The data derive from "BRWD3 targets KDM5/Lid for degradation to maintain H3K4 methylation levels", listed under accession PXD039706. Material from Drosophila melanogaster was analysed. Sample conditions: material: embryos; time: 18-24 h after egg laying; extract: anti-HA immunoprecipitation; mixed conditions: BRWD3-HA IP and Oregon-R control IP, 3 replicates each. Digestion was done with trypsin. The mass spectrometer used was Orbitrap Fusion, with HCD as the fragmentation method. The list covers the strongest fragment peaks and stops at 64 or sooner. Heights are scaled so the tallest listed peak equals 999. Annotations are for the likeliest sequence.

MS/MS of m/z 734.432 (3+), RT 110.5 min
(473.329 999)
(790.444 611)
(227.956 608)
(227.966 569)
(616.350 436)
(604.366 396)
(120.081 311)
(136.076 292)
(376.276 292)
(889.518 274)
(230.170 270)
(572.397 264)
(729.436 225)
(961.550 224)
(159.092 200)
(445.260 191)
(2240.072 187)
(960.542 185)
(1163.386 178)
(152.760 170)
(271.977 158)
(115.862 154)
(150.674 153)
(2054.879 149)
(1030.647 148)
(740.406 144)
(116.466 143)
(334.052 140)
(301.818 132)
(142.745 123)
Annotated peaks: 376.276: y1 +K[TMT6plex] | 473.329: y2 +P | 572.397: y3 +V | 604.366: b3 +[TMT6plex]-NFI | 790.444: b4 +W | 889.518: b5 +V | 960.542: b6 +A | 120.081: imm. F | 159.092: imm. W | 230.170: cleaved tag | 961.550: b6 M+1
Interpretation: [TMT6plex]-NFIWVAEQLADIVPK[TMT6plex]
Estimated probability: 0.99
Chemical formula: C99[13C]8H167N21[15N]2O26; Theoretical neutral mass: 2200.2662 Da; Bond coverage: 7 of 14; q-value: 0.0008; Protein match: Bifunctional phosphoribosylaminoimidazole carboxylase/phosphoribosylaminoimidazole succinocarboxamide synthetase (Paics, Q9I7S8)